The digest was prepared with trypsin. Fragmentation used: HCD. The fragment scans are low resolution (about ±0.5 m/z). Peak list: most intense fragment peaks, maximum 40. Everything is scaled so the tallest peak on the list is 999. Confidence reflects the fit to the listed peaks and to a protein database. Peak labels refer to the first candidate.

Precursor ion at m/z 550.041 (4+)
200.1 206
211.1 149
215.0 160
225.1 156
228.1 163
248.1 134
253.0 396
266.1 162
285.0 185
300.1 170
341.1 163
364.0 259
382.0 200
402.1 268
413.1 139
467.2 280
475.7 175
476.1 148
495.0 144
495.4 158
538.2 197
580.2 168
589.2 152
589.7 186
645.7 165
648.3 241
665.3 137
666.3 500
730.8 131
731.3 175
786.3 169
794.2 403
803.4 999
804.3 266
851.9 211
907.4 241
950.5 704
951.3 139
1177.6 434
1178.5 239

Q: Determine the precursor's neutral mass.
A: Multiplying (m/z − 1.00728) by 4 gives a neutral mass of 2196.135 Da.

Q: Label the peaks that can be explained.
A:
y4	538.2
y5 +Q	666.3
y6 +H	803.4
y6²⁺	402.1
y7 +F	950.5
y7²⁺	475.7
y9 +NI	1177.6
y9²⁺	589.7
y10²⁺ +I	645.7
y12²⁺ +GI	731.3
y14²⁺ +LE	851.9
b4²⁺	248.1
b7 +LEG	794.2
b8 +I	907.4
y5-H2O	648.3
b2-H2O	225.1
a2	215.0
y6-NH3 or y13-H2O²⁺	786.3
y6 M+1	804.3
y7 M+1	951.3
y9 M+1	1178.5

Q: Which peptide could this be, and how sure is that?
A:
* LEDHLEGIINIFHQYSIR	very high, 99%

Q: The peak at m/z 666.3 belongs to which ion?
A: m/z 666.3 = y5; the last 5 residues (QYSIR), charge 1+.